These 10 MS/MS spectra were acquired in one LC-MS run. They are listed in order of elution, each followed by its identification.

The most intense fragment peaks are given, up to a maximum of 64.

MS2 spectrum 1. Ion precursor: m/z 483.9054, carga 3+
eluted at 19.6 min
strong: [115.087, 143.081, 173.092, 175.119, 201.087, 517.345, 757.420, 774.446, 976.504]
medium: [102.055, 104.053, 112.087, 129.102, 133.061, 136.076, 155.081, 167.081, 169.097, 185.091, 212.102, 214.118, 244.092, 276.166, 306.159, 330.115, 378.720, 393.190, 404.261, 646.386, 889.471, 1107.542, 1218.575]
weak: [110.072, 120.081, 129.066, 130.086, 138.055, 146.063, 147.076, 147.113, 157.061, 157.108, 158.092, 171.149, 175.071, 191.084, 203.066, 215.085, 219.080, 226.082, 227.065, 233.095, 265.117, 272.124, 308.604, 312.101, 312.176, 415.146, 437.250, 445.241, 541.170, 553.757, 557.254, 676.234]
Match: AAAEMSDQELKTR
Estimated probability: 99%
Modifications: none
Organism: Priestia megaterium
Residues whose order the peaks leave open: none
What each peak is:
  102.055 immonium E
  104.053 immonium M
  112.087 immonium R-NH3
  115.087 a2
  143.081 b2
  157.108 y1-H2O
  158.092 y1-NH3
  173.092 int AE-CO
  175.071 int SD-CO
  175.119 y1
  191.084 int MS-CO
  201.087 int AE
  203.066 int SD
  214.118 b3
  219.080 int MS
  244.092 int DQ
  272.124 int AAE
  276.166 y2
  378.720 y6-H2O^2+
  404.261 y3
  445.241 y7^2+
  517.345 y4
  646.386 y5
  757.420 y6-NH3
  774.446 y6
  889.471 y7
  976.504 y8
  1107.542 y9
  1218.575 y10-H2O

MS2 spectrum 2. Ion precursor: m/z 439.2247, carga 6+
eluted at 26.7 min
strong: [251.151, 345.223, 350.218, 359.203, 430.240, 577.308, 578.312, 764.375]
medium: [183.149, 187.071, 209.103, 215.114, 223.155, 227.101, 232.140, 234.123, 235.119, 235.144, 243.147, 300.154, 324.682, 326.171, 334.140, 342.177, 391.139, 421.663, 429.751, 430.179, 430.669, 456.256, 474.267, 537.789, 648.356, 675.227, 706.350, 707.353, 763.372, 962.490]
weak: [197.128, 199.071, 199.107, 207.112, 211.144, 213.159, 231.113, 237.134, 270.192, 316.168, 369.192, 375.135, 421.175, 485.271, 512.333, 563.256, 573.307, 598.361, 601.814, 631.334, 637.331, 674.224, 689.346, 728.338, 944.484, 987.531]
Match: LHVYAGEAHPHEAQKPEVYELRG
Estimated probability: 90%
Modifications: none
Organism: Priestia megaterium
Residues whose order the peaks leave open: L1-H2, Y4-K15, P16-V18, R22-G23
What each peak is:
  215.114 y2-NH3
  223.155 a2
  232.140 y2
  251.151 b2
  326.171 int PEV
  345.223 y3
  350.218 b3
  421.175 int YAGE
  456.256 y4-H2O
  474.267 y4
  563.256 int PHEAQ
  637.331 y5
  944.484 y8-H2O
  962.490 y8
Likely co-fragmented peptide: LGEFAPSR (2+, m/z 438.73): b3 300.154, y3 359.203, y4 430.240, y5 577.308, y6 706.350, y7 763.372

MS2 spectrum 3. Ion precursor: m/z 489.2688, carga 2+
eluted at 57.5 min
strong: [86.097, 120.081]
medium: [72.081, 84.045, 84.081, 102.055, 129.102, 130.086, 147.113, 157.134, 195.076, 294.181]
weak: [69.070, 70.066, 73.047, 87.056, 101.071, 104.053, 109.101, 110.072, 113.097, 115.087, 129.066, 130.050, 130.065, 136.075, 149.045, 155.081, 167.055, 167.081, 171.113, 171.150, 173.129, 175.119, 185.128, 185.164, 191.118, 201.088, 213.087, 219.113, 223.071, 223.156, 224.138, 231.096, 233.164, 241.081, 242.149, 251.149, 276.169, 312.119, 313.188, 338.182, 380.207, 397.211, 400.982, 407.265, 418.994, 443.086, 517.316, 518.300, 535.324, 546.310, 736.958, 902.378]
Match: EEAIQLFK
Estimated probability: 98%
Modifications: none
Organism: Priestia megaterium
Residues whose order the peaks leave open: E1-I4
What each peak is:
  84.045 immonium E-H2O
  84.081 immonium K-NH3
  86.097 immonium L/I
  101.071 immonium Q
  102.055 a1
  120.081 immonium F
  129.102 y1-H2O
  130.086 y1-NH3
  147.113 y1
  157.134 int AI-CO
  185.128 int AI
  201.088 int EA
  231.096 a2
  241.081 b2-H2O
  242.149 int IQ
  276.169 y2-H2O
  294.181 y2
  312.119 b3-H2O
  313.188 int AIQ
  407.265 y3
  517.316 y4-H2O
  518.300 y4-NH3
  535.324 y4

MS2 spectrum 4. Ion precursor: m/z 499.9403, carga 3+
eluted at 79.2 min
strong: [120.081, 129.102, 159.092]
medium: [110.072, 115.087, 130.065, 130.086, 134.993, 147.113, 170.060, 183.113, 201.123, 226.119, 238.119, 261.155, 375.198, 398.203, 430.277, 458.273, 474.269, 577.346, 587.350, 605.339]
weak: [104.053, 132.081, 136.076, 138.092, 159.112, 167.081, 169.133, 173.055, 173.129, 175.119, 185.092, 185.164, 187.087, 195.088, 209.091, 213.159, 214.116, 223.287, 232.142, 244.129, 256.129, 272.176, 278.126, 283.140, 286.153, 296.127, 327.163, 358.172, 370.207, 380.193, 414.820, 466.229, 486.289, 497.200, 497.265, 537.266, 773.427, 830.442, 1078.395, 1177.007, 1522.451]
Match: EVPSAAAVWLVNNK
Estimated probability: 90%
Modifications: none
Organism: Priestia megaterium
Residues whose order the peaks leave open: E1-V8
What each peak is:
  129.102 y1-H2O
  130.086 y1-NH3
  147.113 y1
  159.092 immonium W
  201.123 a2
  214.116 int AAA
  238.119 int PSA-H2O
  244.129 y2-NH3
  256.129 int PSA
  261.155 y2
  327.163 int PSAA
  358.172 y3-NH3
  375.198 y3
  398.203 int PSAAA
  466.229 b5-H2O
  474.269 y4
  537.266 b6-H2O
  587.350 y5
  773.427 y6

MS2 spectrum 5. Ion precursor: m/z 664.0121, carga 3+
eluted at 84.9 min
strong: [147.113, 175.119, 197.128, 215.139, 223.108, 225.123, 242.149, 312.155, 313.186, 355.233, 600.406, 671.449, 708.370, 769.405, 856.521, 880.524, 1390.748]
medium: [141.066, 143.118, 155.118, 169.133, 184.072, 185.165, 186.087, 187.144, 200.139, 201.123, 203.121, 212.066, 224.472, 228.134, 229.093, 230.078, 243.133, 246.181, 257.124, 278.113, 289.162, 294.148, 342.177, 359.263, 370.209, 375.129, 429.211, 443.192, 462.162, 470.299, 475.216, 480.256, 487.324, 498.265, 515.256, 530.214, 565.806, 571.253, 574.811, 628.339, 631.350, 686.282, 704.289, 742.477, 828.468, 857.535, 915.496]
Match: ELSYNNINDANAALQIVK
Estimated probability: 99%
Modifications: none
Organism: Priestia megaterium
Residues whose order the peaks leave open: E1-L2, S3-A10
What each peak is:
  147.113 y1
  215.139 a2
  225.123 b2-H2O
  243.133 b2
  246.181 y2
  257.124 int ANA
  312.155 b3-H2O
  313.186 int ALQ
  342.177 int NNI
  355.233 int LQI
  359.263 y3
  370.209 int NAAL
  470.299 y4-NH3
  475.216 b4-H2O
  487.324 y4
  600.406 y5
  671.449 y6
  704.289 b6-NH3
  742.477 y7
  856.521 y8

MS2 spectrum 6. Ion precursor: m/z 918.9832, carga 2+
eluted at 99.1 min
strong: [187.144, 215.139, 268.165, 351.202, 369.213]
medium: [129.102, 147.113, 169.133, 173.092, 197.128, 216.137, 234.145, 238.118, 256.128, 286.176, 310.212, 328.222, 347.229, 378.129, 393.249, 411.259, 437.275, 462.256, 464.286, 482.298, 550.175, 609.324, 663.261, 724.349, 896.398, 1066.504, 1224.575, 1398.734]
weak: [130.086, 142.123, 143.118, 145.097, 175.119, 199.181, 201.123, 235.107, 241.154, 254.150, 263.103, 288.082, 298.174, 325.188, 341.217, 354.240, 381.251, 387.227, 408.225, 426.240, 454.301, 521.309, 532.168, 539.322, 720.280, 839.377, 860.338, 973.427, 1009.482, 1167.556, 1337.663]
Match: TIITALGTGIGDDFDISK
Estimated probability: 99%
Modifications: none
Organism: Priestia megaterium
Residues whose order the peaks leave open: T1-I2, T4-A5
What each peak is:
  129.102 y1-H2O
  130.086 y1-NH3
  145.097 int TA-CO
  147.113 y1
  173.092 int TA
  187.144 a2
  197.128 b2-H2O
  201.123 int IS
  215.139 b2
  216.137 y2-H2O
  234.145 y2
  235.107 int DF-CO
  263.103 int DF
  268.165 int ITA-H2O
  286.176 int ITA
  288.082 int GDD
  310.212 b3-H2O
  328.222 b3
  347.229 y3
  378.129 int DDF
  411.259 b4-H2O
  462.256 y4
  482.298 b5-H2O
  609.324 y5
  724.349 y6
  839.377 y7
  896.398 y8
  1009.482 y9
  1066.504 y10
  1167.556 y11
  1224.575 y12
  1337.663 y13

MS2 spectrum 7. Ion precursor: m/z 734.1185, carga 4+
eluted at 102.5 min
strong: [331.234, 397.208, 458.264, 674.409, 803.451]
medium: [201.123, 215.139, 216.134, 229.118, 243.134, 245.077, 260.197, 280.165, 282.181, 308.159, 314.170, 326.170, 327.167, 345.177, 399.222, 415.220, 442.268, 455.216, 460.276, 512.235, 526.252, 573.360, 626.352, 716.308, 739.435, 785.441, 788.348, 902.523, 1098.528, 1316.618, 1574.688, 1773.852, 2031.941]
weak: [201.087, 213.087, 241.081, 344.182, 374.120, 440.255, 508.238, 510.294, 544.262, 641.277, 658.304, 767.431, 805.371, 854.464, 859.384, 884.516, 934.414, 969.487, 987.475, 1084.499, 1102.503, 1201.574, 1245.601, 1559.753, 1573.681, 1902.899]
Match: SKELPALDDEFAKDVDEEVETLEALK
Estimated probability: 99%
Modifications: none
Organism: Priestia megaterium
Residues whose order the peaks leave open: S1-K2, P5-A6, A12-D14, V15-D16, L25-K26
What each peak is:
  201.087 int EA
  201.123 int LD-CO
  215.139 int TL
  216.134 b2
  229.118 int LD
  243.134 int EL
  245.077 int DE
  260.197 y2
  282.181 int LPA
  314.170 int LEA
  326.170 int ETL-H2O
  327.167 b3-H2O
  331.234 y3
  344.182 int ETL
  345.177 b3
  374.120 int DEE
  397.208 int PALD
  415.220 int TLEA
  440.255 b4-H2O
  442.268 y4-H2O
  458.264 b4
  460.276 y4
  512.235 int PALDD
  573.360 y5
  626.352 b6
  641.277 int PALDDE
  674.409 y6
  739.435 b7
  785.441 y7-H2O
  803.451 y7
  854.464 b8
  884.516 y8-H2O
  902.523 y8
  969.487 b9
  1098.528 b10
  1245.601 b11
  1559.753 b14
  1773.852 b16
  1902.899 b17
  2031.941 b18

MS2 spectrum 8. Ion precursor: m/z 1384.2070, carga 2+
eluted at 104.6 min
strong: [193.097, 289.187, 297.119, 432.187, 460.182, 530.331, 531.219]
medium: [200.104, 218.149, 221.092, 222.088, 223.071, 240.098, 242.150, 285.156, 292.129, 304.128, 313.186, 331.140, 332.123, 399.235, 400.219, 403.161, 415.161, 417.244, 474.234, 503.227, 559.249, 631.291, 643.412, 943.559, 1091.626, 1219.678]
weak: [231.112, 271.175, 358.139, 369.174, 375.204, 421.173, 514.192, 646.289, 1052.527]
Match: EQGYAVGQFNLNNLEFTQAILQAAK
Estimated probability: 90%
Modifications: none
Organism: Priestia megaterium
Residues whose order the peaks leave open: E1-L14, E15-F16, T17-A19, A24-K25
What each peak is:
  193.097 int GY-CO
  200.104 int QA
  218.149 y2
  221.092 int GY
  240.098 b2-H2O
  242.150 int LQ
  271.175 y3-H2O
  285.156 int VGQ
  289.187 y3
  292.129 int GYA
  297.119 b3-H2O
  313.186 int QAI
  375.204 int FNL
  399.235 y4-H2O
  400.219 y4-NH3
  417.244 y4
  460.182 b4-H2O
  530.331 y5
  531.219 b5-H2O
  643.412 y6
  943.559 y9
  1219.678 y11

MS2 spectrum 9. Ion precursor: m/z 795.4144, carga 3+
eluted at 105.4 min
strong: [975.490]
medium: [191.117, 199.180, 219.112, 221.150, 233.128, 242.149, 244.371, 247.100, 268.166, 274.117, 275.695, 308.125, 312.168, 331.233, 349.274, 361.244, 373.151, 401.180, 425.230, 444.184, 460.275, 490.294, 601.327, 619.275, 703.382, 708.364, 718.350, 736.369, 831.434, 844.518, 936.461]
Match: FAPYGTFGLLATAVGSQGWEAIK
Estimated probability: 90%
Modifications: none
Organism: Priestia megaterium
Residues whose order the peaks leave open: F1-A2, P3-V14, G15-S16, G18-W19, A21-K23
What each peak is:
  191.117 a2
  219.112 b2
  331.233 y3
  373.151 int GWE
  444.184 int GWEA
  460.275 y4
  703.382 y6
  831.434 y7
  936.461 b9-H2O
  975.490 y9

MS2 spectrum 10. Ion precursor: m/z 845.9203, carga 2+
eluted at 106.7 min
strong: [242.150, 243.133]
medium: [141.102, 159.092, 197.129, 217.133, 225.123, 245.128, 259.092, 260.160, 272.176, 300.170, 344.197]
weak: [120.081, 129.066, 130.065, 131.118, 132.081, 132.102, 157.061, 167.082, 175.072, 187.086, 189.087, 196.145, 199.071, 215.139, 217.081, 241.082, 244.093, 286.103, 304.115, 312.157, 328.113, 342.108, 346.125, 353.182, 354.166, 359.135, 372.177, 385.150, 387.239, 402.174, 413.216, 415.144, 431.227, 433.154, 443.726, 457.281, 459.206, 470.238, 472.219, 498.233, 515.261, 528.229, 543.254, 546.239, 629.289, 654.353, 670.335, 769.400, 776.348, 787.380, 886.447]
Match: LWGDAPFVSSEELQL
Estimated probability: 99%
Modifications: none
Organism: Priestia megaterium
Residues whose order the peaks leave open: L1-W2, G3-D4, P6-F7, S9-L13
What each peak is:
  120.081 immonium F
  132.102 y1
  159.092 immonium W
  242.150 y2-H2O
  243.133 y2-NH3
  244.093 int GDA
  260.160 y2
  272.176 a2
  286.103 int SSE-H2O
  300.170 b2
  304.115 int SSE
  328.113 int SEE-H2O
  344.197 int PFV
  346.125 int SEE
  354.166 int EEL-H2O
  359.135 int WGD
  372.177 int EEL
  431.227 int PFVS
  433.154 int SSEE
  459.206 int SEEL
  472.219 b4
  515.261 a5
  543.254 b5
  787.380 b7
  886.447 b8

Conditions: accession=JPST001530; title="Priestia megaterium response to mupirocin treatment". The sample material stems from Priestia megaterium NBRC 15308 = ATCC 14581. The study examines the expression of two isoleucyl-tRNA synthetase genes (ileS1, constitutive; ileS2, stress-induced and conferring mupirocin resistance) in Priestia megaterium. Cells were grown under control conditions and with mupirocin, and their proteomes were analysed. Sample conditions: strain: NBRC 15308 (ATCC 14581). The proteins had been digested by trypsin. Recorded on Q Exactive.